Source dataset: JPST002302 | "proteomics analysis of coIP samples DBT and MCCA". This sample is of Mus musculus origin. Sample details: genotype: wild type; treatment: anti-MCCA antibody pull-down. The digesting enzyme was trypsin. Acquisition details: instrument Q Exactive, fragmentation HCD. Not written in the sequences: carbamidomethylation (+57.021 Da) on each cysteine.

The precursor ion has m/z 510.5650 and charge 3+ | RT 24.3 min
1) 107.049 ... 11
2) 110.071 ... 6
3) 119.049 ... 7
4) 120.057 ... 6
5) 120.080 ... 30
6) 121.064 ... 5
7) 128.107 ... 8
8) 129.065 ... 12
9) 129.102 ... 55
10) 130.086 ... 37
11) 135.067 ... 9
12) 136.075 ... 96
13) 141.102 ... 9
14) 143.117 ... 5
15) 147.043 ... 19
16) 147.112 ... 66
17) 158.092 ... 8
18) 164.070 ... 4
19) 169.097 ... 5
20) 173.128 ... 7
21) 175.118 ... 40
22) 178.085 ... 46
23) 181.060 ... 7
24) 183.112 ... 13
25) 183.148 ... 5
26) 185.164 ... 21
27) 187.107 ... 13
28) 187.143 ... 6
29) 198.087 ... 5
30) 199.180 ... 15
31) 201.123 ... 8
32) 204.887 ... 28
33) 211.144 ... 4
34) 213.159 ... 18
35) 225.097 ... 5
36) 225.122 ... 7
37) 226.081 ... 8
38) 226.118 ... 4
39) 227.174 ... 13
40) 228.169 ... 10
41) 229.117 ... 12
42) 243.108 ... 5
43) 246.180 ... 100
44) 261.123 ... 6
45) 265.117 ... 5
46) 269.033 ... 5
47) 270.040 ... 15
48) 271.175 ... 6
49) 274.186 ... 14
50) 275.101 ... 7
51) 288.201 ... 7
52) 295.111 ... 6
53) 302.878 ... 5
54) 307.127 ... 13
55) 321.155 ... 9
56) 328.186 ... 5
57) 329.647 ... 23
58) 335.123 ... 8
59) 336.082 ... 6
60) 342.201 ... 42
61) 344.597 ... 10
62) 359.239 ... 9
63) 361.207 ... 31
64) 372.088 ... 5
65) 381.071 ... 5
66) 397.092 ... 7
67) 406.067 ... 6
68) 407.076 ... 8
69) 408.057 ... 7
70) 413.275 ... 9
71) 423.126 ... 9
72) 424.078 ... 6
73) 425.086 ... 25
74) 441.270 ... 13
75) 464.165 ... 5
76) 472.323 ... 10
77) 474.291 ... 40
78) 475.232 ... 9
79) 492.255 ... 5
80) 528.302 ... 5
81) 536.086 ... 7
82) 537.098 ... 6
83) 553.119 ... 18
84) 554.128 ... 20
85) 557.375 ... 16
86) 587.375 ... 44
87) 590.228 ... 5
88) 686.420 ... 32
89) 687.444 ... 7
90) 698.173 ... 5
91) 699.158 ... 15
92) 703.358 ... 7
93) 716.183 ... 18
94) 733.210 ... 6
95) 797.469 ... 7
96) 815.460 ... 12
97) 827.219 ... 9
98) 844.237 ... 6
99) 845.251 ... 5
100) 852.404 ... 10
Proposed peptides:
1. QNQEYQVLLDVK, carrying an iron(III) ion in place of three protons (+52.911 Da) at an undetermined site	probable
Precursor neutral mass: 1528.673 Da
Fragment annotation: y1-H2O 129.102; y1-NH3 130.086; immonium Y 136.075; y1 147.112; b2-H2O 225.097; b2-NH3 226.081; y2-H2O 228.169; b2 243.108; y2 246.180; internal LDV 328.186; internal LLD 342.201; y3 361.207; internal VLLD 441.270; y4 474.291; b4 553.119; y5 587.375; b5-H2O 698.173; b5-NH3 699.158; b5 716.183; y7-NH3 797.469; b6-NH3 827.219; b6 844.237